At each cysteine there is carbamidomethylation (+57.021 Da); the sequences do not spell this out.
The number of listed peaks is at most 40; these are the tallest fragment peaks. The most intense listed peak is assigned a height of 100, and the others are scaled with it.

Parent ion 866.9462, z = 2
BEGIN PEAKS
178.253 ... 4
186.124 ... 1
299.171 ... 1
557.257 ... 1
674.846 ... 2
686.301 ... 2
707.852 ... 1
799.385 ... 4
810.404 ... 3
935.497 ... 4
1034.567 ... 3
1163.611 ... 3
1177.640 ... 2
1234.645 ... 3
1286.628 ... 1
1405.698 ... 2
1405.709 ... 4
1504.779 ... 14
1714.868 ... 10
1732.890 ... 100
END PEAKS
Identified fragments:
m/z 299.171: y2
m/z 557.257: y4
m/z 674.846: y11++
m/z 686.301: y5
m/z 799.385: y6
m/z 810.404: y14++
m/z 935.497: y7
m/z 1034.567: y8
m/z 1163.611: y9
m/z 1234.645: y10
m/z 1405.709: y12
m/z 1504.779: y13
m/z 1732.890: parent
Proposed sequence: LDVGNAEVK(+8.01)LEEENR(+10.01) (very strong, 99%)
PTMs: a heavy SILAC label on K9 and a heavy SILAC label on R15 | Intensity explained: 87% | Bonds covered: 12 of 14 | Species: Homo sapiens | Residues whose order the peaks leave open: N14-R15

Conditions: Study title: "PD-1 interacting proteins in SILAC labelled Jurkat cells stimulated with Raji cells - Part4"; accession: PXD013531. The sample originates from Homo sapiens. Experimental condition: strain: Jurkat T cells with heavy-labelled Raji B cells; material: PD-1-OST affinity-purified complexes from cell lysate; extract: Strep-Tactin affinity purification. Peptides were generated by digestion with trypsin. Measured on Orbitrap Fusion Lumos. Processing: isotope clusters collapsed and converted to charge 1; other peaks left as measured.